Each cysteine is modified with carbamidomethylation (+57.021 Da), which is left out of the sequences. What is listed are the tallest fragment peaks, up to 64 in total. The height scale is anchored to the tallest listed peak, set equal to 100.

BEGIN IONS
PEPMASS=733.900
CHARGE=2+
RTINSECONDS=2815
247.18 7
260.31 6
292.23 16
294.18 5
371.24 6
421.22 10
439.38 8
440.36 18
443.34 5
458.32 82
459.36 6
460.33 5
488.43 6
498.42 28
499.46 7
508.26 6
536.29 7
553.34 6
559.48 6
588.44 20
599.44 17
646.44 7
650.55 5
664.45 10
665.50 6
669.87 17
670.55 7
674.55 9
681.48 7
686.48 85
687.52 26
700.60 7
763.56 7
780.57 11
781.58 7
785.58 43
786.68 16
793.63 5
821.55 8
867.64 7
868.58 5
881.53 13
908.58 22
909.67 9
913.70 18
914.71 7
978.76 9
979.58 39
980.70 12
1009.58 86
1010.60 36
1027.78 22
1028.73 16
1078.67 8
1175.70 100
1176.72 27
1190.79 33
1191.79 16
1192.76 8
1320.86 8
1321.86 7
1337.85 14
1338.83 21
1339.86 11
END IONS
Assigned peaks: 260.31 y2; 292.23 b2; 371.24 b3-H2O; 440.36 y4-H2O; 458.32 y4; 459.36 y4 iso1; 488.43 b4; 559.48 b5; 588.44 y11++; 646.44 b6; 669.87 y12++; 674.55 y6; 793.63 b7; 821.55 y7; 908.58 y8; 909.67 y8 iso1; 979.58 y9; 980.70 y9 iso1; 1009.58 b9; 1010.60 b9 iso1; 1175.70 y11; 1176.72 y11 iso1; 1338.83 y12; 1339.86 y12 iso1
Matches:
1. KYPVASFTDPTLK | confident
Mods: none
Formula: C69H107N15O20
Calculated mass: 1465.7817 Da
Intensity explained: 51%
Bonds covered: 8 of 12
Neutral mass: 1465.785 Da
Order not shown by the fragments: P3-V4, T8-D9, P10-T11, L12-K13

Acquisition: Organism(s): Ovis aries. The sample: strain: Ile-de-France; material: granulosa cells from preovulatory follicles; fraction: gel band 1. The protein sample was treated with trypsin for digestion. The instrument used was LTQ Orbitrap Velos. Fragment masses are of low resolution, good to about 0.5 m/z.